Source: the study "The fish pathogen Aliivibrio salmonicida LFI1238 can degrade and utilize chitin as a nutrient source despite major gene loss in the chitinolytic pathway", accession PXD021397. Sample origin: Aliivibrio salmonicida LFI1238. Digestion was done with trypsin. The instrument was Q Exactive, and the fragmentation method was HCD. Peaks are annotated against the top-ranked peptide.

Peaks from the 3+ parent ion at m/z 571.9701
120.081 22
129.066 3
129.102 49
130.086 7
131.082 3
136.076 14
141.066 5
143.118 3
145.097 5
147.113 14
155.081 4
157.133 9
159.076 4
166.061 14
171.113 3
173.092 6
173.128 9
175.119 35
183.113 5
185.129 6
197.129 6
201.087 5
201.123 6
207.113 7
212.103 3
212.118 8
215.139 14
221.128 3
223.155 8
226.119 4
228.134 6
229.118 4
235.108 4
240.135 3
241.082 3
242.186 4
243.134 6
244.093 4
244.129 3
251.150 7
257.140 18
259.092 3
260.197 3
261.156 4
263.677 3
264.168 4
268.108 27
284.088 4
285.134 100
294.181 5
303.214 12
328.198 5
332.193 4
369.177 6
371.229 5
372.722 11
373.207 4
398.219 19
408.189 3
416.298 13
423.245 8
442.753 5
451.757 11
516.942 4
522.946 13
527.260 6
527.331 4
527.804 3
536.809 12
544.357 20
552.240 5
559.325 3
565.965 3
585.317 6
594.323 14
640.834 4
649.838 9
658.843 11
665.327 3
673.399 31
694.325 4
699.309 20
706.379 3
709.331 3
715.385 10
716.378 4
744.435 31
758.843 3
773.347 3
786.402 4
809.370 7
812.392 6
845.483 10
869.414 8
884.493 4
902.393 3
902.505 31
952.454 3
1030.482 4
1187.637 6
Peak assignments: 175.12 -> y1, 715.39 -> y6, 884.49 -> b8, 442.75 -> b8 2+, 640.83 -> b12 2+, 706.38 -> b13 2+, 241.08 -> b2-NH3, 565.97 -> precursor-H2O 3+
Best match: EQGINLKTDPLAMQR, 40%
Neutral mass: 1712.888 Da